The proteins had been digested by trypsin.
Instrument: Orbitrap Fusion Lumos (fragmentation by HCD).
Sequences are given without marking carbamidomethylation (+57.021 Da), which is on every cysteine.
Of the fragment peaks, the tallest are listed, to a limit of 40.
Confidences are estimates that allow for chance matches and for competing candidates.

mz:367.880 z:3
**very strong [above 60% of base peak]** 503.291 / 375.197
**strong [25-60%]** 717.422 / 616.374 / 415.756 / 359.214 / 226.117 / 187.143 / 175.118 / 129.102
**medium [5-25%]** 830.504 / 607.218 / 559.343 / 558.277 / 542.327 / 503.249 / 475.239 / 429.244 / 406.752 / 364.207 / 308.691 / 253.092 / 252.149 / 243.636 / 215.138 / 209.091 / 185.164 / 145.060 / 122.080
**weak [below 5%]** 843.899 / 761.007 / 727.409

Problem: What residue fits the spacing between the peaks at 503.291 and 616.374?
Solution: Between the peaks lies a gap of 113.083, matching leucine or isoleucine (L/I), for which the residue mass is 113.084.

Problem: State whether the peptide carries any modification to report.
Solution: No, none.

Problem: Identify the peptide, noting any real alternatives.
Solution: {"DGVLTIKAER": 0.99}

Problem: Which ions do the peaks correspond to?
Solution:
y1+: 175.118
y3+: 375.197
y4+: 503.291
y4++: 252.149
y5+: 616.374
y5++: 308.691
y6+: 717.422
y6++: 359.214
y7+: 830.504
y7++: 415.756
y4-NH3++: 243.636
y7-H2O++: 406.752
a2+: 145.060
LT-CO internal: 187.143
LT internal: 215.138

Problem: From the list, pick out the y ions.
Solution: y1, y3, y4, y5, y6 and y7.

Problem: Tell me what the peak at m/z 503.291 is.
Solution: m/z 503.291 is identified as y4+, representing the last 4 residues (KAER), charge 1+.